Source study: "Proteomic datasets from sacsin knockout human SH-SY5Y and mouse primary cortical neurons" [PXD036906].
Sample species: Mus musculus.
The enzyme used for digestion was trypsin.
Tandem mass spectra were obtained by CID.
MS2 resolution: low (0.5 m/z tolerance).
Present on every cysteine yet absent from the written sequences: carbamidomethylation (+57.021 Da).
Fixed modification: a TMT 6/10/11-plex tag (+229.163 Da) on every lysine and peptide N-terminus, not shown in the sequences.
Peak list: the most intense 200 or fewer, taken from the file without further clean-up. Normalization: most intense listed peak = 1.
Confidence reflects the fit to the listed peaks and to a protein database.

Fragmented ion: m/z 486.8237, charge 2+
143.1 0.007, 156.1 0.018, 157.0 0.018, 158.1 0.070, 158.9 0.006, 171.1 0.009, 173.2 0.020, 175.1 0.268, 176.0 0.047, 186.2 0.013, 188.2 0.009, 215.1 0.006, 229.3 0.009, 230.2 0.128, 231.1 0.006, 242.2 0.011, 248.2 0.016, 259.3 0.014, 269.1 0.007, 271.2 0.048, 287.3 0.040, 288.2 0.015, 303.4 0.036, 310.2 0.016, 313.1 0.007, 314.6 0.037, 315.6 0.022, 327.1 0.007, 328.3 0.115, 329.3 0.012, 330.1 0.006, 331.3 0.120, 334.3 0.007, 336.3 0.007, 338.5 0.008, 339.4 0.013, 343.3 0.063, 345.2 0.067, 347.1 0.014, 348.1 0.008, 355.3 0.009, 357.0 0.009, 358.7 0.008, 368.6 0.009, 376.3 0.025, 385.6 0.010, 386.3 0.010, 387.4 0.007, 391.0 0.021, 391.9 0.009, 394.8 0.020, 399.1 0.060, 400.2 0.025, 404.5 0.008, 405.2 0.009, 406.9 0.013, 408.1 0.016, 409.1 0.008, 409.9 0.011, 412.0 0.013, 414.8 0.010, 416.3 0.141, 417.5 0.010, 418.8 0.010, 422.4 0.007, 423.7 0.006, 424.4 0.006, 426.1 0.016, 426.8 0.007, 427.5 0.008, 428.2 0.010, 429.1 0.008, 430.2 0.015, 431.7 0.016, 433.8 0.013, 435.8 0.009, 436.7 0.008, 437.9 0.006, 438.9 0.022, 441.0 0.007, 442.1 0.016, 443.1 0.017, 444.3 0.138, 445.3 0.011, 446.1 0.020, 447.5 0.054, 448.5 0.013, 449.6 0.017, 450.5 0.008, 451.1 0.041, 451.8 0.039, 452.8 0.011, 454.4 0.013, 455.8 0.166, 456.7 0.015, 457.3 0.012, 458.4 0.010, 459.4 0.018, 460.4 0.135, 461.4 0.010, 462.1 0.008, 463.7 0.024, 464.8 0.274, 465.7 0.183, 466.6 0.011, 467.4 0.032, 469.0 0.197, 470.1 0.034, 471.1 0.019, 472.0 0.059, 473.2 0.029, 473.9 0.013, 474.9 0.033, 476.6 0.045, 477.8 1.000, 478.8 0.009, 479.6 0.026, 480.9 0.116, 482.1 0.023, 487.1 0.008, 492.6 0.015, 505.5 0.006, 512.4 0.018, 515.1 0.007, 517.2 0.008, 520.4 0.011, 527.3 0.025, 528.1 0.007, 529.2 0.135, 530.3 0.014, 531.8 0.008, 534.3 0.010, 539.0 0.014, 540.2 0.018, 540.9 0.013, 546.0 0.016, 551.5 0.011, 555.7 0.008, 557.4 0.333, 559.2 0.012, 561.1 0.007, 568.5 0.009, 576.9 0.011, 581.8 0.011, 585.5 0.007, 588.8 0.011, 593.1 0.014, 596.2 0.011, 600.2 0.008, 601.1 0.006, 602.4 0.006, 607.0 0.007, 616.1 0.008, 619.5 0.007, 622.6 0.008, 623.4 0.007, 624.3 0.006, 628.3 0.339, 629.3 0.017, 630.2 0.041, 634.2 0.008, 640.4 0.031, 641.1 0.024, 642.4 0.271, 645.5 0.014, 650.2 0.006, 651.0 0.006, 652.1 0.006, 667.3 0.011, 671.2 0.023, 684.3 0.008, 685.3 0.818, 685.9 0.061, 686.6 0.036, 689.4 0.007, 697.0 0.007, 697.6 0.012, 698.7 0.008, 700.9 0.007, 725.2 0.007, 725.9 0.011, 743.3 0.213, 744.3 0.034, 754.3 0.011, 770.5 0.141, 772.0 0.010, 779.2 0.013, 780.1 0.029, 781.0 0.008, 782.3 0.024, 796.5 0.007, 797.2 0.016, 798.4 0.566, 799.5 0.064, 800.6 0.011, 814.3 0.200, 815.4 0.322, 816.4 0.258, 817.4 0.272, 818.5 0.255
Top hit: TLLAGIR
Estimated probability: 99%
Formula: C41[13C]4H82N11[15N]O11
Calculated mass: 971.6331 Da
Precursor mass error: -0.2 ppm
Matched intensity: 47%
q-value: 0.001
Protein: Huntingtin-interacting protein 1 (Hip1, Q8VD75)
Organism: Mus musculus
Measured neutral mass: 971.633 Da
What each peak is: 175.1 (y1); 345.2 (y3); 529.2 (y5); 642.4 (y6); 331.3 (b1); 444.3 (b2); 557.4 (b3); 628.3 (b4); 685.3 (b5); 798.4 (b6); 158.1 (y1-NH3); 271.2 (y2-NH3); 328.3 (y3-NH3); 399.1 (y4-NH3); 303.4 (a1); 416.3 (y4 or a2); 477.8 (precursor-H2O++); 445.3 (b2 M+1); 530.3 (y5 M+1); 629.3 (b4 M+1); 799.5 (b6 M+1)